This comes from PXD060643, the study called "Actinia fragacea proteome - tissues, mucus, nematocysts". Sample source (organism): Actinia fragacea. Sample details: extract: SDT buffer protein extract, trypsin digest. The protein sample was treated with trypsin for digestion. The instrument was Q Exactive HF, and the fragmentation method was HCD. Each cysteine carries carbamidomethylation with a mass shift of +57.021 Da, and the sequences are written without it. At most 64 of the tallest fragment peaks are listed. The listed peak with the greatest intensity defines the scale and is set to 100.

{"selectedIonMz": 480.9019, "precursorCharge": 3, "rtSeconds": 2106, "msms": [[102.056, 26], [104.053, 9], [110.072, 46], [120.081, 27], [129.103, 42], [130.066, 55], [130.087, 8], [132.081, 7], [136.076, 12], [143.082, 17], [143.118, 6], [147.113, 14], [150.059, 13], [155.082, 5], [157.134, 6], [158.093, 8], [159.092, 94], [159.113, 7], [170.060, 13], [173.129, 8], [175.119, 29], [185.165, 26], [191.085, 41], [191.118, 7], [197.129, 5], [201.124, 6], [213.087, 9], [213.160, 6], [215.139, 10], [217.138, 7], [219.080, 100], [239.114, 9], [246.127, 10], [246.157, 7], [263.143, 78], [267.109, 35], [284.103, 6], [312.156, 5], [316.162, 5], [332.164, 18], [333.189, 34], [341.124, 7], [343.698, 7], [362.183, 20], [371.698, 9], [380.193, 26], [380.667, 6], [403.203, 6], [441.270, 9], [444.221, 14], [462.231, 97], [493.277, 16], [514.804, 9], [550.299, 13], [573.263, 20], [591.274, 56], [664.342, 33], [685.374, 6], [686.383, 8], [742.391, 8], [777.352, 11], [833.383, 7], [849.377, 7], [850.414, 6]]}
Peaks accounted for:
- Imm-E, 102.06
- Imm-H, 110.07
- y1-NH3, 158.09
- Imm-W, 159.09
- y1, 175.12
- a2, 239.11
- y2, 246.16
- b2, 267.11
- y3-NH3, 316.16
- y3, 333.19
- b3-H2O, 362.18
- b3, 380.19
- y6-NH3++, 380.67
- y4-H2O, 444.22
- y4, 462.23
- b4, 493.28
- b5, 550.30
- y5-H2O, 573.26
- y5, 591.27
- b6, 664.34
- y6, 777.35
- b7, 850.41
Proposed peptide: HELLGNWEESAR (prob. 99%)
Mods: none
Chemical formula: C62H93N19O21
Theoretical neutral mass: 1439.6793 Da
Precursor mass error: +3.1 ppm
Explained intensity: 48%
Bonds covered: 10 of 11
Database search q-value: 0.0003
Source protein: Hsc70-interacting protein-like isoform X1 (LOC116288312, A0A6P8H644)
Position in protein: 202-213
Specificity: one end was not made by the enzyme